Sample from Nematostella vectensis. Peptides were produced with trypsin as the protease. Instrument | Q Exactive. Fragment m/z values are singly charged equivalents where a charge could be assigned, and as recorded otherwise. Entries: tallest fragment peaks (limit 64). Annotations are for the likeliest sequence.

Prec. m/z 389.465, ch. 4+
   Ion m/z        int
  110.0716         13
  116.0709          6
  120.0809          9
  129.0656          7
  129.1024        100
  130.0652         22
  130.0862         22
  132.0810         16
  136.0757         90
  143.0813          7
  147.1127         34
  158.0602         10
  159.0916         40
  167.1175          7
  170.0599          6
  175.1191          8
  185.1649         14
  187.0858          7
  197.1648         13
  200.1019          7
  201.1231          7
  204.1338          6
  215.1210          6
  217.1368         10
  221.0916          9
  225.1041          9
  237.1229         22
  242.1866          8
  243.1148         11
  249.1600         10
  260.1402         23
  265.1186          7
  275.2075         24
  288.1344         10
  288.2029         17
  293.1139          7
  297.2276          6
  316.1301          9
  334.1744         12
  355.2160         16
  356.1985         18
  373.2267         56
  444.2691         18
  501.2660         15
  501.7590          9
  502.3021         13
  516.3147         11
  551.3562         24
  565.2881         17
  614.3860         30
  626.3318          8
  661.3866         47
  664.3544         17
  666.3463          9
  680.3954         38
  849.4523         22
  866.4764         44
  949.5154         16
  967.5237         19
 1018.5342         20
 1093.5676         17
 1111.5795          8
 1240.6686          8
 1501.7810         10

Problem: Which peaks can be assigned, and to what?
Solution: y1 = 147.1127; y2 = 275.2075; y4 = 551.3562; y5 = 680.3954; y6 = 866.4764; y7 = 967.5237; y9 = 1111.5795; b2 = 260.1402; b3 = 373.2267; y1-H2O = 129.1024; y1-NH3 = 130.0862; y6-NH3 = 849.4523; y7-H2O = 949.5154; y9-H2O = 1093.5676; b2-NH3 = 243.1148; b3-H2O = 355.2160; b3-NH3 = 356.1985; int. AG = 129.0656; int. LK = 242.1866; int. EY-CO = 265.1186; int. TW = 288.1344; int. EY = 293.1139; int. WE = 316.1301; imm Y = 136.0757; imm W = 159.0916

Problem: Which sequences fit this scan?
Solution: KMLAGSTWEYLKK, very high, 99%